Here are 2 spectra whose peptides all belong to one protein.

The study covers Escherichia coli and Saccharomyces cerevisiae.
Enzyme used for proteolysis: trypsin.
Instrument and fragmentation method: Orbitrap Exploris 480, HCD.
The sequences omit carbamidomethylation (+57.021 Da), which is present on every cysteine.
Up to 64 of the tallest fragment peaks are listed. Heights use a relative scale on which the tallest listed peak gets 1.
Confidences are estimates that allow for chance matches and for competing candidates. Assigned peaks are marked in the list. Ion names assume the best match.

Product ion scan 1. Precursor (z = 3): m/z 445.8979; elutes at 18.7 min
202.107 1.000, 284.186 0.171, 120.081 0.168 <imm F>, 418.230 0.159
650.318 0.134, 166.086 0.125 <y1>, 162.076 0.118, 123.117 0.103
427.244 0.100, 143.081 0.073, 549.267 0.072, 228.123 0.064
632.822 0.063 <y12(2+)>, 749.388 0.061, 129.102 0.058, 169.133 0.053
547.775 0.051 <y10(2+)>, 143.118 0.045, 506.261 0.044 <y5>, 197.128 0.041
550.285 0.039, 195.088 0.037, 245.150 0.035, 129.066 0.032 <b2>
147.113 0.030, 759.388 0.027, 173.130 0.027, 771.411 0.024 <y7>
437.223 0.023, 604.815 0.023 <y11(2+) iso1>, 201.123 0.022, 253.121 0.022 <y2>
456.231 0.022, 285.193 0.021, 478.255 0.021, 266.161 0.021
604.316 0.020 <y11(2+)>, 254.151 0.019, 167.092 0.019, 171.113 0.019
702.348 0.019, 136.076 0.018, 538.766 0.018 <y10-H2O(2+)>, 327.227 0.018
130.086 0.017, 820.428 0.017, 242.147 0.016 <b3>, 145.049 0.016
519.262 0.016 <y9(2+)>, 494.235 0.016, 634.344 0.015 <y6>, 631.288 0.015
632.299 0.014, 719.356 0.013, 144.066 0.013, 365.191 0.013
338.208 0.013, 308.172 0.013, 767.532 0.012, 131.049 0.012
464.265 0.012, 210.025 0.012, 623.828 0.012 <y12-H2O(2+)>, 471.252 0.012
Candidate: AGLGHEHKPVGSF
Confidence: 99%

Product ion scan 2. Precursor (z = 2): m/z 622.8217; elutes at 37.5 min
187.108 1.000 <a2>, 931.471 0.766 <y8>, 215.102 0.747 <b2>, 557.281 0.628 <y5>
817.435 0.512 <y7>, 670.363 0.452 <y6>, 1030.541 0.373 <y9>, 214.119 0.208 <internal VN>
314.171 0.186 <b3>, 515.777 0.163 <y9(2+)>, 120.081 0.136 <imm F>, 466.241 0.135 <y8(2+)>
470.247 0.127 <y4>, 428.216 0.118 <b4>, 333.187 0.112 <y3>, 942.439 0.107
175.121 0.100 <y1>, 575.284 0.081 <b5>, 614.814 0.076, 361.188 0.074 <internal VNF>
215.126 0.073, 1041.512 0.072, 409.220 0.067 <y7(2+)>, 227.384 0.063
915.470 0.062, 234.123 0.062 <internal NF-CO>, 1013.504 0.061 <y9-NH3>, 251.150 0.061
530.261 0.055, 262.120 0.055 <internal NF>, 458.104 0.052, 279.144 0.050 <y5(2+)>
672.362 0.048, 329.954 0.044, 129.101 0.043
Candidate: DVVNFISHGTR
Confidence: 99%

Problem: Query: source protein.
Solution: ATP-dependent Clp protease ATP-binding subunit ClpA (clpA, P0ABI1, Escherichia coli).

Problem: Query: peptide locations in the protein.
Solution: DVVNFISHGTR (133-143), AGLGHEHKPVGSF (479-491).

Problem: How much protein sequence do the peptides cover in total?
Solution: Out of 758 residues, 24; that is 3%.